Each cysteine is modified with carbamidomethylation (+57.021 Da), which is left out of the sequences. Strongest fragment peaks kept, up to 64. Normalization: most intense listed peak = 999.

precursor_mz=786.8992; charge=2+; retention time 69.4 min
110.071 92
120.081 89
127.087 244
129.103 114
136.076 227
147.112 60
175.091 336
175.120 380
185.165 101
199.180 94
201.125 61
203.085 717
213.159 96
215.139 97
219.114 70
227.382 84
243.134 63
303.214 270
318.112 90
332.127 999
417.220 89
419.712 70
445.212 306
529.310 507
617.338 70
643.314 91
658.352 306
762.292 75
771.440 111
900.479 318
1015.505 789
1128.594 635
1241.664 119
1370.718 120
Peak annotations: 175.09 [a2] | 175.12 [y1] | 203.09 [b2] | 215.14 [int(EI-CO)] | 243.13 [int(EI)] | 303.21 [y2] | 332.13 [b3] | 417.22 [a4] | 445.21 [b4] | 529.31 [y4] | 658.35 [y5] | 771.44 [y6] | 900.48 [y7] | 1015.51 [y8] | 1128.59 [y9] | 1370.72 [y11]
Possible peptides:
1) AMEIIDELEPEKR (very strong, 99%)
Mods: none
Precursor error: -1.7 ppm
Matched intensity: 77%
Protein match: Anthranilate synthase component 1 (trpE, A1B3Y0)

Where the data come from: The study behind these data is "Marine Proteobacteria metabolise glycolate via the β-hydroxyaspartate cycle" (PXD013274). Sample source (organism): Paracoccus denitrificans PD1222. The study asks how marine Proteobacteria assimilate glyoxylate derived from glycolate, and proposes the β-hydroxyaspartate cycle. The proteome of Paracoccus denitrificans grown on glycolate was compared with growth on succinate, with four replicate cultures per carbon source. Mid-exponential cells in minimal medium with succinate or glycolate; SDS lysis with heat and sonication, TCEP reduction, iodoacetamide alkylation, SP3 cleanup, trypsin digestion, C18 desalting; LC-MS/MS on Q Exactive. Recorded for this sample: strain: PD1222; material: cells; time: mid-exponential phase; extract: SDS lysate, tryptic peptides (SP3). Cleaved with trypsin. The measurements were made on Q Exactive.